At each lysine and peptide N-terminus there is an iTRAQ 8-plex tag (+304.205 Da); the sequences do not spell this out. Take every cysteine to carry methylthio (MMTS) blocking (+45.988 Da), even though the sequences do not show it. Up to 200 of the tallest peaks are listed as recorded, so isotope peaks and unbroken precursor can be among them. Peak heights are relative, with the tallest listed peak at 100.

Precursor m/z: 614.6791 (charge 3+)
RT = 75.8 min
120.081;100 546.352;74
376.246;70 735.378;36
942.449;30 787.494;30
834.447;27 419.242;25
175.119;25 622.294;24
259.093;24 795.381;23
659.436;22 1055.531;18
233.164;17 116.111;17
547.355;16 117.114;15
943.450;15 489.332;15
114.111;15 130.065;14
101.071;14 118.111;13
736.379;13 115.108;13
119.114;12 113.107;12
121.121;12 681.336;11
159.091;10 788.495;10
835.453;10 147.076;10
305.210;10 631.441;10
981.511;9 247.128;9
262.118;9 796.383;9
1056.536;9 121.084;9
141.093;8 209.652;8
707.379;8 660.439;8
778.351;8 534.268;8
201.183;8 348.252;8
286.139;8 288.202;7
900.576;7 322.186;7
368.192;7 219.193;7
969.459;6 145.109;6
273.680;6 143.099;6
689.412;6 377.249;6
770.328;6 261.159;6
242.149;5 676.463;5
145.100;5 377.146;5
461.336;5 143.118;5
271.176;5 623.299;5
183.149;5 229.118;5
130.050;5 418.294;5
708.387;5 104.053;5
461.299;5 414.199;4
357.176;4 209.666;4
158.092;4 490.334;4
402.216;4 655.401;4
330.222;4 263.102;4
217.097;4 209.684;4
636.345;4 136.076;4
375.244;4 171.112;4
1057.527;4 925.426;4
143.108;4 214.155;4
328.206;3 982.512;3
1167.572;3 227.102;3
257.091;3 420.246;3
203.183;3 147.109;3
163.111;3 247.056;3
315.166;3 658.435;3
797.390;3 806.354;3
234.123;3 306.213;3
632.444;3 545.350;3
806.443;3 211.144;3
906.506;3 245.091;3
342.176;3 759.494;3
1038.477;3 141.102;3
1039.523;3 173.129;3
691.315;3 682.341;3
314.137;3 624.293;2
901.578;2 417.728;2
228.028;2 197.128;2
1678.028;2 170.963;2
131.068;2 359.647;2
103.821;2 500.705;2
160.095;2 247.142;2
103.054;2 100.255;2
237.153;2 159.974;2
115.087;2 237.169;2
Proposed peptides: {"ALGLQLFNFDMIR": "near certain, 99%"}
Elemental formula: C78[13C]7H136N21[15N]O21S
Matched intensity: 54%
Observed mass: 1841.015 Da
Peaks accounted for: 101.071 Q immonium; 104.053 M immonium; 113.107 tag reporter; 114.111 tag reporter; 115.108 tag reporter; 116.111 tag reporter; 117.114 tag reporter; 118.111 tag reporter; 119.114 tag reporter; 121.121 tag reporter; 143.118 int LG-CO; 158.092 y1-NH3; 171.112 int LG; 175.119 y1; 214.155 int LQ-CO; 233.164 int LF-CO; 234.123 int FN-CO; 242.149 int LQ; 261.159 int LF; 262.118 int FN; 263.102 int FD; 271.176 y2-NH3; 288.202 y2; 305.210 cleaved tag; 306.213 cleaved tag isotope; 348.252 a1; 376.246 b1; 377.146 int NFD; 377.249 b1 isotope; 402.216 y3-NH3; 419.242 y3; 420.246 y3 isotope; 461.336 a2; 489.332 b2; 490.334 b2 isotope; 534.268 y4; 546.352 b3; 547.355 b3 isotope; 631.441 a4; 632.444 a4 isotope; 659.436 b4; 660.439 b4 isotope; 681.336 y5; 682.341 y5 isotope; 778.351 y6-NH3; 787.494 b5; 788.495 b5 isotope; 795.381 y6; 796.383 y6 isotope; 797.390 y6 2nd isotope; 900.576 b6; 901.578 b6 isotope; 925.426 y7-NH3; 942.449 y7; 943.450 y7 isotope; 1055.531 y8; 1056.536 y8 isotope

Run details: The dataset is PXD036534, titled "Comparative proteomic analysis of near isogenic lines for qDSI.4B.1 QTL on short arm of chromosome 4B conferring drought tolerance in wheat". Sample origin: Triticum aestivum. Recorded for this sample: strain: near-isogenic line pair qDSI.4B.1-8; material: flag leaf; time: 7 days after anthesis; fraction: 8. Digestion enzyme: trypsin. Instrument | Q Exactive HF.